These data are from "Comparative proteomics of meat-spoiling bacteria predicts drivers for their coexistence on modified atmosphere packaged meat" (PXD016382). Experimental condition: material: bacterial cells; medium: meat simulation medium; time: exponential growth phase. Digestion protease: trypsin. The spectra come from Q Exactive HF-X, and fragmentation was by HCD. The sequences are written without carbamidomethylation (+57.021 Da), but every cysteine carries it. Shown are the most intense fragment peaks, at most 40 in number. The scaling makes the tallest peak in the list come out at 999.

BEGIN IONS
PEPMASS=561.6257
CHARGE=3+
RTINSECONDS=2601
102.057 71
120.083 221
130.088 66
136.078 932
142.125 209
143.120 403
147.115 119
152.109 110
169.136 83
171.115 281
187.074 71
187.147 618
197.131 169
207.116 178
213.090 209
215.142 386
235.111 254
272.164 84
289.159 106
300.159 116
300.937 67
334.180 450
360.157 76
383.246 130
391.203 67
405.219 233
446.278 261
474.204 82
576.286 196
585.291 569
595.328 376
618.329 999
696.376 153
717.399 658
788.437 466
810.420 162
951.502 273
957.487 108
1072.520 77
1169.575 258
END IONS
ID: LTLGEPDFNTPDHVK
Assignment confidence: 99%
PTMs: none | Formula: C75H115N19O25 | Monoisotopic mass: 1681.8312 Da | Share of listed intensity explained: 39% | Cleavages seen: 9 of 14 | From protein: Aminotransferase (CKN69_07995, A0A7Z8G448) | Residues: 36-50 | Precursor neutral mass: 1681.855 Da | Order taken from the database: L1-T2, L3-E5, P11-D12, H13-V14
Annotated peaks: 102.057 is imm(E), 120.083 is imm(F), 130.088 is y1-NH3, 147.115 is y1, 187.147 is a2, 197.131 is b2-H2O, 215.142 is b2, 272.164 is internal-TLG, 289.159 is y5-H2O++, 300.159 is internal-LGE, 383.246 is y3, 474.204 is internal-PDFN, 576.286 is y10-H2O++, 585.291 is y10++, 595.328 is y5, 696.376 is y6, 810.420 is y7, 957.487 is y8, 1072.520 is y9, 1169.575 is y10
Likely interfering peptide: GIYAVGDITGR, charge 2, m/z 561.31; its peaks: 171.115 is b2, 334.180 is b3, 405.219 is b4, 446.278 is y4, 618.329 is y6, 717.399 is y7, 788.437 is y8, 951.502 is y9